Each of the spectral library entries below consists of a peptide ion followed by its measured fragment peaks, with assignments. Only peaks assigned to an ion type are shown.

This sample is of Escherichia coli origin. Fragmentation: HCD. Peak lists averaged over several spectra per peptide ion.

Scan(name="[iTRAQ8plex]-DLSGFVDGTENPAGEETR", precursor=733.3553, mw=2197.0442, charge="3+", peaks=[(102.056, 27.2, "imm(E)"), (141.067, 10.3, "int. GT-H2O"), (141.103, 26.9, "int. PA-CO"), (158.093, 15.2, "y1-NH3"), (159.077, 7.5, "int. GT"), (169.098, 14.3, "int. PA"), (175.120, 60.3, "y1"), (187.073, 7.9, "int. GE"), (212.104, 7.4, "int. NP"), (215.104, 10.1, "int. VD"), (259.095, 13.6, "int. EE"), (259.141, 8.6, "y2-NH3"), (276.168, 45.3, "y2"), (305.211, 13.7, "cleaved tag"), (355.163, 10.4, "int. PAGE"), (380.188, 19.5, "y7++"), (405.212, 17.8, "y3"), (420.238, 70.8, "b1"), (533.324, 29.2, "b2"), (591.277, 43.1, "y5"), (602.349, 9.0, "b3-H2O"), (620.357, 21.2, "b3"), (659.369, 12.1, "b4-H2O"), (662.314, 32.0, "y6"), (677.379, 79.3, "b4"), (742.344, 8.7, "y7-NH3"), (759.368, 100.0, "y7"), (796.454, 30.8, "a5"), (824.448, 73.2, "b5"), (873.411, 33.6, "y8"), (923.517, 20.8, "b6"), (1002.454, 12.6, "y9"), (1038.539, 19.8, "b7"), (1160.515, 9.8, "y11"), (1275.557, 10.0, "y12")])
Estimated probability: 99%

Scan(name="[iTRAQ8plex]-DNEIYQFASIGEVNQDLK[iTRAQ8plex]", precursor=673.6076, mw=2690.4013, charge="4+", peaks=[(101.072, 19.3, "imm(Q)"), (102.055, 18.0, "imm(E)"), (136.076, 82.1, "imm(Y)"), (159.077, 4.9, "int. AS"), (173.129, 7.4, "int. SI-CO"), (187.072, 15.1, "int. GE"), (201.124, 14.3, "int. SI"), (214.119, 3.0, "int. VN"), (226.083, 5.9, "int. NE-H2O"), (229.118, 5.4, "int. EV"), (244.093, 3.4, "int. NE"), (288.134, 5.6, "int. FAS-H2O"), (292.129, 19.0, "int. YQ"), (305.210, 19.5, "cleaved tag"), (306.146, 3.0, "int. FAS"), (420.239, 11.9, "b1"), (451.317, 100.0, "y1"), (534.279, 8.0, "b2"), (564.401, 43.6, "y2"), (635.328, 5.8, "a3"), (663.324, 54.5, "b3"), (679.429, 15.9, "y3"), (748.420, 4.0, "a4"), (776.408, 43.3, "b4"), (921.528, 7.4, "y5"), (939.472, 11.1, "b5"), (1067.530, 18.7, "b6")])
Estimated probability: 99%

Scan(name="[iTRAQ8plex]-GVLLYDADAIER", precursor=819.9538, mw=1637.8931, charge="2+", peaks=[(102.055, 23.4, "imm(E)"), (136.076, 40.0, "imm(Y)"), (158.093, 16.4, "y1-NH3"), (175.119, 100.0, "y1"), (304.164, 16.8, "y2"), (305.209, 47.1, "cleaved tag"), (362.232, 65.7, "b1"), (433.304, 22.5, "a2"), (461.301, 38.0, "b2"), (488.284, 80.0, "y4"), (574.386, 33.2, "b3"), (674.349, 52.8, "y6"), (1178.598, 24.2, "y10"), (1335.714, 56.8, "b10"), (1336.698, 21.1, "b10 13C")])
Estimated probability: 99%

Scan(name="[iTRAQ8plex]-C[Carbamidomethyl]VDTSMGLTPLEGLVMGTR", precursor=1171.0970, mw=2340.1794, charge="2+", peaks=[(175.121, 45.9, "y1"), (183.151, 11.6, "int. PL-CO"), (211.146, 7.1, "int. PL"), (305.211, 19.5, "cleaved tag"), (333.192, 17.3, "y3"), (340.191, 11.0, "int. PLE"), (397.214, 9.9, "int. PLEG"), (437.250, 24.6, "a1"), (447.209, 8.5, "y4-NH3"), (464.235, 23.2, "y4"), (465.245, 100.0, "b1"), (510.299, 9.5, "int. PLEGL"), (536.318, 19.1, "a2"), (563.303, 15.3, "y5"), (564.315, 34.3, "b2"), (609.365, 8.8, "int. PLEGLV"), (679.342, 86.7, "b3"), (733.409, 57.8, "y7"), (780.392, 18.0, "b4"), (849.414, 11.4, "b5-H2O"), (862.459, 8.5, "y8"), (867.422, 20.1, "b5"), (998.468, 11.7, "b6"), (1055.482, 21.5, "b7"), (1072.593, 68.4, "y10"), (1140.583, 8.5, "a8"), (1162.111, 9.9, "precursor-H2O++"), (1168.572, 19.7, "b8"), (1173.641, 32.0, "y11"), (1251.601, 10.2, "b9-H2O"), (1269.626, 23.0, "b9"), (1286.729, 11.6, "y12"), (1343.748, 38.3, "y13"), (1474.789, 18.7, "y14"), (1561.835, 18.9, "y15"), (1562.824, 22.3, "y15 13C"), (1662.873, 51.5, "y16"), (1777.901, 32.9, "y17"), (1876.979, 21.9, "y18"), (1877.972, 29.6, "b15")])
Estimated probability: 99%